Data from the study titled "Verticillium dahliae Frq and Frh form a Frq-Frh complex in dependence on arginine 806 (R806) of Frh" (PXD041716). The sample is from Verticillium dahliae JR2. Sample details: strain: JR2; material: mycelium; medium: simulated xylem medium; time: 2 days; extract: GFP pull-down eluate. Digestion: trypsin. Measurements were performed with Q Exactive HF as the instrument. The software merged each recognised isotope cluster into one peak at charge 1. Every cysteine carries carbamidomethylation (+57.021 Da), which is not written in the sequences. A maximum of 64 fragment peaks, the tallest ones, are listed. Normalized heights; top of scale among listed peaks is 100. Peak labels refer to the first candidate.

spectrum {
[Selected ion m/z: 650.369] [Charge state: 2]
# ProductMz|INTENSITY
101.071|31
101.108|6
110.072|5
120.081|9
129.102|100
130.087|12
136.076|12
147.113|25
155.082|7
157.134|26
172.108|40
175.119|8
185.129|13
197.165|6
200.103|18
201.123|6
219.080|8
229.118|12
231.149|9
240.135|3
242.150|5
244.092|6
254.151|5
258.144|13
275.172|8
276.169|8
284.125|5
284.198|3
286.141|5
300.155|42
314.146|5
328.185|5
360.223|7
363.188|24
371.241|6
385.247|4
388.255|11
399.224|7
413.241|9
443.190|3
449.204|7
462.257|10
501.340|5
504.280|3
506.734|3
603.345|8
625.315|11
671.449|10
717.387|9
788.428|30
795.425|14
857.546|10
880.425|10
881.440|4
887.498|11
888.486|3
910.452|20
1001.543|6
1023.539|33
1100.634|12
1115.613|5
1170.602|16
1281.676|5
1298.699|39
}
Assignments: y1 +K at 147.113, y3 +NV at 360.223, y6 +GSV at 603.345, y7 +N at 717.387, y8 +A at 788.428, y9 +V at 887.498, y11 +DL at 1115.613, b2 +AI at 185.129, b3 +D at 300.155, b4 +L at 413.241, y1-H2O at 129.102, y1-NH3 at 130.087, a2 at 157.134, a4 at 385.247, internal-LVA at 284.198, internal-DLV at 328.185, internal-DLVA at 399.224, immonium K at 101.108
Leading candidate: AIDLVANGSVNVK [confident]
Mods: none; Formula: C56H98N16O19; Intensity explained: 39%; Backbone bonds with an ion: 8 of 12; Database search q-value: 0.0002; Source protein: L-arabinitol 4-dehydrogenase (BJF96_g8666, A0A2J8BTK9); Protein positions: 306-318; Precursor neutral mass: 1298.723 Da; Termini: one end was not made by the enzyme; Stretches of unproven order: A1-I2, G8-V10, N11-V12